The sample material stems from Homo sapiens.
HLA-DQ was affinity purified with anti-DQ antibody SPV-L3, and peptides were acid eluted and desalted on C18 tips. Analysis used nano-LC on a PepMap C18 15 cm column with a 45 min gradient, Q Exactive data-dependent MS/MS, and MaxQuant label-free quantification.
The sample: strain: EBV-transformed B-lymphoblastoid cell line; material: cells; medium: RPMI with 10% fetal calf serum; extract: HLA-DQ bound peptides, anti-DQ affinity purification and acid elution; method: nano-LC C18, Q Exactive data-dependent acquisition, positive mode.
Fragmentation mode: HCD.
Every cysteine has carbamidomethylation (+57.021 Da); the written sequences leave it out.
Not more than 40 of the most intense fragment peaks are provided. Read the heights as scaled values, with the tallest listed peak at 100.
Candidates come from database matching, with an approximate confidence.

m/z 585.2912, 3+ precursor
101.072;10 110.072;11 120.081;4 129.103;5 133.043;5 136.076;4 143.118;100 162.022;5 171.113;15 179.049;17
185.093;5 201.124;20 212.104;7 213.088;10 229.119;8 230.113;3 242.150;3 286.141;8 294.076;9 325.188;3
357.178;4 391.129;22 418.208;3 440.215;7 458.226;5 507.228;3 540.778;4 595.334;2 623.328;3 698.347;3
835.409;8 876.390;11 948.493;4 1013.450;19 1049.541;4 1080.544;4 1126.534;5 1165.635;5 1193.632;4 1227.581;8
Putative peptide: GIDLQTIHSRELPDC - near certain, 99%
Modifications: only the fixed ones
Elemental formula: C73H120N22O26S
Calculated mass: 1752.8465 Da
Precursor error: +3.0 ppm
Cleavages seen: 9 of 14
From protein: Mucolipin-2 (MCOLN2, Q8IZK6)
Stretches of unproven order: G1-I2, L4-Q5, S9-L12
Fragment ions: 101.07 imm. Q | 110.07 imm. H | 133.04 imm. C(cam) | 143.12 a2 | 171.11 b2 | 179.05 y1 | 185.09 int. PD-CO | 201.12 int. ID-CO | 212.10 int. QT-H2O | 213.09 int. PD | 229.12 int. ID | 230.11 int. QT | 242.15 int. LQ | 286.14 b3 | 294.08 y2 | 357.18 int. DLQ | 391.13 y3 | 458.23 int. DLQT | 507.23 y8++ | 876.39 y7 | 1013.45 y8 | 1126.53 y9 | 1227.58 y10